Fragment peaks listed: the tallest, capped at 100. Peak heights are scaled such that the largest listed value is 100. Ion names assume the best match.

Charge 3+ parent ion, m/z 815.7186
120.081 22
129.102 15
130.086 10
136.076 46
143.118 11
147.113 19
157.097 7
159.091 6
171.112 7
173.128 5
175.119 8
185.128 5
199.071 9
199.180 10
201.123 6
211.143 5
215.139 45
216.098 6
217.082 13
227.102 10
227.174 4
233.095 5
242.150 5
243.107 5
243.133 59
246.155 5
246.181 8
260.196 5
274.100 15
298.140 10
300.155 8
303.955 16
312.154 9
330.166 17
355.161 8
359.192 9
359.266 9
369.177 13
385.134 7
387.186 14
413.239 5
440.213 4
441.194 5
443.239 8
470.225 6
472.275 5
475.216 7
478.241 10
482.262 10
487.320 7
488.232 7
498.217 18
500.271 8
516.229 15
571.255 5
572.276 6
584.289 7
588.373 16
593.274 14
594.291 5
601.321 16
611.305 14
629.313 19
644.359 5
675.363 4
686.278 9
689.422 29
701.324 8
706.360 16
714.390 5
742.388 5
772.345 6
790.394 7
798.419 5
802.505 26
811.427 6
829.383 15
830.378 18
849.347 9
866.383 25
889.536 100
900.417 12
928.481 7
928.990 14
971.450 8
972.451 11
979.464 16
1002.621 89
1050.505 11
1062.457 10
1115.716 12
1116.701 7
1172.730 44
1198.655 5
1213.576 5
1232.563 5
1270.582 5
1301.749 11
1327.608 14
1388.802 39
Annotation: 175.119 = y1; 246.155 = y2; 478.241 = y4; 593.274 = y5; 706.360 = y6; 866.383 = y7; 979.464 = y8; 1050.505 = y9; 1213.576 = y10; 1270.582 = y11; 1327.608 = y12; 171.112 = b2; 1232.563 = b13; 849.347 = y7-NH3; 143.118 = a2; 136.076 = imm. Y
Peptide: AVPEAAAMDYVGGYALC(+57.02)LDMTAR (very strong)
Precursor error: +6.8 ppm; Share of listed intensity explained: 15%; Backbone bonds with an ion: 12 of 22; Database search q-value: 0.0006; Protein: Oxaloacetate tautomerase FAHD1, mitochondrial (FAHD1, Q6P587); Location: 81-103; Protein's organism: Homo sapiens; Residues whose order the peaks leave open: A1-V2, P3-V11, M20-T21

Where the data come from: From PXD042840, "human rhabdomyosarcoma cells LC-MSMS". Organism: Homo sapiens. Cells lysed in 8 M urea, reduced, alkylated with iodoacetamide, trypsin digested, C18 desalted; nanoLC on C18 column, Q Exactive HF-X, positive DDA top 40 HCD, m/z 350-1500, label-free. Sample details: run type: blank. The digest was prepared with trypsin. The peptide ions were fragmented by HCD.